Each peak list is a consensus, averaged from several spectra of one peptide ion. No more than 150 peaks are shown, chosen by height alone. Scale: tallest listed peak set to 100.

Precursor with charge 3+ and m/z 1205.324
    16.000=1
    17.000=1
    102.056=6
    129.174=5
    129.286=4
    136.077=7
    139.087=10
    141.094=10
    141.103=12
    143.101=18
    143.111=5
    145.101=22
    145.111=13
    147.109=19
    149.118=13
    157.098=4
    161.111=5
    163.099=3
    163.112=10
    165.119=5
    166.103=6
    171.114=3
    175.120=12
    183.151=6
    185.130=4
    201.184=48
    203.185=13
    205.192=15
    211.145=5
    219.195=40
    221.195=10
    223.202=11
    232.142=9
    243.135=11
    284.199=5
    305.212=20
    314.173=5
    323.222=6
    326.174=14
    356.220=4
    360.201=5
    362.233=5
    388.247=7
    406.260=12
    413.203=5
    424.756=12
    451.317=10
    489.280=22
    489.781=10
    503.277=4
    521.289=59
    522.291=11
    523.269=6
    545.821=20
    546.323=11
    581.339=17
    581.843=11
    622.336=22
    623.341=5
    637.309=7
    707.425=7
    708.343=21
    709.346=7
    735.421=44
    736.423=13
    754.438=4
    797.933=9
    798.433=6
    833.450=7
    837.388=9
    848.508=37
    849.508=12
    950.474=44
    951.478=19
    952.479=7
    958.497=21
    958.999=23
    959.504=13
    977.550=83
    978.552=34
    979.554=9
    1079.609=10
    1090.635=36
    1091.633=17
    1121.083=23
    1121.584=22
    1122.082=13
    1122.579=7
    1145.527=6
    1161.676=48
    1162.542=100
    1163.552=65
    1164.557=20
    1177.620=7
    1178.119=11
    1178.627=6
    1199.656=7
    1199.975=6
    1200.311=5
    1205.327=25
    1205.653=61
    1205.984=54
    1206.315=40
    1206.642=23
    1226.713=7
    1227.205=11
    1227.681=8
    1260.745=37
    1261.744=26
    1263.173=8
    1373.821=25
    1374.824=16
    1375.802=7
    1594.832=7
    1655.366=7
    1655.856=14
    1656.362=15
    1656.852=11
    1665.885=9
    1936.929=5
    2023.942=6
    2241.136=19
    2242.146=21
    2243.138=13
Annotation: [(1162.54, "y10"), (977.55, "b6"), (1163.55, "y10 13C"), (1205.65, "precursor^3+ 13C"), (521.29, "b2"), (1205.98, "precursor^3+ 13C2"), (1161.68, "b8"), (950.47, "y8"), (735.42, "b4"), (1206.32, "precursor^3+ 13C3"), (848.51, "b5"), (1260.75, "b9"), (1090.64, "b7"), (978.55, "b6 13C"), (1261.74, "b9 13C"), (1205.33, "precursor^3+"), (1373.82, "b10"), (1121.08, "y17^2+"), (959.00, "y14^2+ 13C"), (622.34, "b3"), (1121.58, "y17^2+ 13C"), (958.50, "y14^2+"), (2242.15, "y17 13C"), (708.34, "y6"), (305.21, "whole tag"), (1164.56, "y10 13C2"), (951.48, "y8 13C"), (2241.14, "y17"), (1091.63, "b7 13C"), (1374.82, "b10 13C"), (326.17, "int. PLD"), (1122.08, "y17^2+ 13C2"), (959.50, "y14^2+ 13C2"), (2243.14, "y17 13C2"), (736.42, "b4 13C"), (175.12, "y1"), (849.51, "b5 13C"), (406.26, "b1"), (243.14, "int. LE"), (522.29, "b2 13C"), (1227.21, "b17^2+ 13C"), (1178.12, "y18^2+ 13C"), (837.39, "y7"), (979.55, "b6 13C2"), (232.14, "y2"), (1665.89, "y12"), (797.93, "y11^2+"), (637.31, "y5"), (136.08, "Y immonium"), (1199.66, "precursor-NH3^3+"), (1177.62, "y18^2+"), (833.45, "y12^2+"), (1226.71, "b17^2+"), (1122.58, "y17^2+ 13C3"), (709.35, "y6 13C"), (707.43, "a4"), (952.48, "y8 13C2"), (798.43, "y11^2+ 13C"), (523.27, "y4"), (1178.63, "y18^2+ 13C2"), (102.06, "E immonium"), (183.15, "int. LP-CO"), (1199.98, "precursor-NH3^3+ 13C"), (1145.53, "y10-NH3"), (360.20, "y3"), (314.17, "int. EIA"), (284.20, "int. IAV"), (623.34, "b3 13C"), (211.15, "int. LP"), (1200.31, "precursor-NH3^3+ 13C2"), (413.20, "int. PLDS"), (754.44, "int. SYAK(itraq8)"), (185.13, "int. IA"), (356.22, "int. LLE"), (503.28, "b2-H2O"), (171.11, "int. AV")]
Interpretation: (itraq8)-TDTLLEIAVLPLDSYAK(itraq8)PDIEANYQGR (confidence 99%)
PTMs: an iTRAQ 8-plex tag on the N-terminus and an iTRAQ 8-plex tag on K17
Formula: C148[13C]14H261N39[15N]2O51
Monoisotopic mass: 3612.9501 Da
Matched intensity: 72%
Bond coverage: 22 of 26
Residues the ladder does not order: P11-D13, S14-Y15, P18-D19

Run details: This one is from Escherichia coli. Precursor fragmentation: HCD.